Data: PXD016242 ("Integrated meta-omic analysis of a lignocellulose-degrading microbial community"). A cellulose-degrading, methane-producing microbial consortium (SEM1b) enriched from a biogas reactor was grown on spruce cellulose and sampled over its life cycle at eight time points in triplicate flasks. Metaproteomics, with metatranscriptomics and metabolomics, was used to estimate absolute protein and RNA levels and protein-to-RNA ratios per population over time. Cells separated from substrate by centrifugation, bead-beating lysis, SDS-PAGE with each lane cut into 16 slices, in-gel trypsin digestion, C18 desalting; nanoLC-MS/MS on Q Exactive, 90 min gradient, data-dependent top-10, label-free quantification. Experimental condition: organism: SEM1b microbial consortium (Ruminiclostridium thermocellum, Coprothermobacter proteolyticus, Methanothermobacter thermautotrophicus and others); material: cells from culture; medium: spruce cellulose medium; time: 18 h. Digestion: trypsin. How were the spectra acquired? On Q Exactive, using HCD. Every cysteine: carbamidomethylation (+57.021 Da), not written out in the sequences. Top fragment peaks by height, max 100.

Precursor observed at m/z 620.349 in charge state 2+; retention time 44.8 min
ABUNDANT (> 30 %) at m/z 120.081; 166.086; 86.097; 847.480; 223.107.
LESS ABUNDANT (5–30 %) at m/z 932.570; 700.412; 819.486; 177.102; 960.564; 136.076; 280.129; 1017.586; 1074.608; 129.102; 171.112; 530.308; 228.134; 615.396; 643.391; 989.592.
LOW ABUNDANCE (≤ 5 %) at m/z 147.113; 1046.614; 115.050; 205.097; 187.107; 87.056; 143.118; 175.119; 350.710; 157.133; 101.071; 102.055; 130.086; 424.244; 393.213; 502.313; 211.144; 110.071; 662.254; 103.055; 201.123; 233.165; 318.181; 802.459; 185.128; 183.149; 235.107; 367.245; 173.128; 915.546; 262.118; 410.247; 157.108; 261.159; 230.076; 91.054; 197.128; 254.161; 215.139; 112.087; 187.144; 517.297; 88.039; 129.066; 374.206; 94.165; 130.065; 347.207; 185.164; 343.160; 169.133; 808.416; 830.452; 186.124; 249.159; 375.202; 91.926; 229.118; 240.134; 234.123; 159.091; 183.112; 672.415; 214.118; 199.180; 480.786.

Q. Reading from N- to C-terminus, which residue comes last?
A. Phenylalanine (F)

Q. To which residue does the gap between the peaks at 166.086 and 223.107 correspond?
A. The gap amounts to 57.021; the matching residue is glycine (G) at residue mass 57.021.

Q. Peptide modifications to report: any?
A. The answer is no.

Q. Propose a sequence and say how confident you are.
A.
1. RPLYIGFLGGF: 99%

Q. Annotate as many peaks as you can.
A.
86.097 → Imm-L/I
87.056 → int(GG-CO)
112.087 → Imm-R-NH3
115.050 → int(GG)
120.081 → Imm-F
136.076 → Imm-Y
143.118 → int(IG-CO)
166.086 → y1
171.112 → int(IG)
183.149 → int(PL-CO)
205.097 → y2-H2O
211.144 → int(PL)
223.107 → y2
228.134 → int(LGG)
233.165 → int(FL-CO)
254.161 → b2
261.159 → int(FL)
262.118 → y3-H2O
280.129 → y3
318.181 → int(IGF)
350.710 → b6(2+)
367.245 → b3
374.206 → int(PLY)
375.202 → y4-H2O
393.213 → y4
424.244 → b7(2+)
480.786 → b8(2+)
502.313 → a4
530.308 → b4
615.396 → a5
643.391 → b5
672.415 → a6
700.412 → b6
819.486 → a7
830.452 → b7-NH3
847.480 → b7
932.570 → a8
960.564 → b8
989.592 → a9
1017.586 → b9
1046.614 → a10
1074.608 → b10

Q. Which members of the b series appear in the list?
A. b2, b3, b4, b5, b6, b7, b8, b9 and b10.

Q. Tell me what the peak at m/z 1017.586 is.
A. What appears at m/z 1017.586 is b9, namely the first 9 residues (RPLYIGFLG), charge 1+.

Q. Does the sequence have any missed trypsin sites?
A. Missed cleavages: none.